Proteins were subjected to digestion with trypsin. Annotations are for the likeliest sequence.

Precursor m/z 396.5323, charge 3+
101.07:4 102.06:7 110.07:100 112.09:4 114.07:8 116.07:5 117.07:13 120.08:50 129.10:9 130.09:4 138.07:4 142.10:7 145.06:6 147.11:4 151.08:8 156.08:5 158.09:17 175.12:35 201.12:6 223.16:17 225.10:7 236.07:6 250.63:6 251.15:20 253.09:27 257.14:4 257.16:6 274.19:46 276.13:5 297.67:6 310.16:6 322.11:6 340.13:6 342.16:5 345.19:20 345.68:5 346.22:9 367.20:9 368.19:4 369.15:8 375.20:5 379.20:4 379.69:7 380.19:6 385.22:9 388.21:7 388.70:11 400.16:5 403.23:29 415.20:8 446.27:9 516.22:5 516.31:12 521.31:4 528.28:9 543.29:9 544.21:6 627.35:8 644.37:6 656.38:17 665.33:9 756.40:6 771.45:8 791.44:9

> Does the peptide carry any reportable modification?
No, nothing to report.

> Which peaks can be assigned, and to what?
* 175.12 = y1 +R
* 274.19 = y2 +V
* 403.23 = y3 +E
* 516.31 = y4 +L
* 644.37 = y5 +Q
* 791.44 = y6 +F
* 145.06 = b2 +GS
* 544.21 = b5 +DHF
* 158.09 = y1-17
* 257.16 = y2-17
* 385.22 = y3-18
* 627.35 = y5-17
* 117.07 = a2
* 516.22 = a5
* 225.10 = DH-28 internal
* 253.09 = DH internal
* 276.13 = FQ internal
* 322.11 = SDH-18 internal
* 340.13 = SDH internal
* 400.16 = DHF internal
* 101.07 = Q immonium
* 102.06 = E immonium
* 110.07 = H immonium
* 112.09 = R-17 immonium
* 120.08 = F immonium

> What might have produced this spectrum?
1) GSDHFQLEVR 0.99

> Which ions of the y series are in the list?
y1, y2, y3, y4, y5 and y6.

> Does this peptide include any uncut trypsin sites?
None present.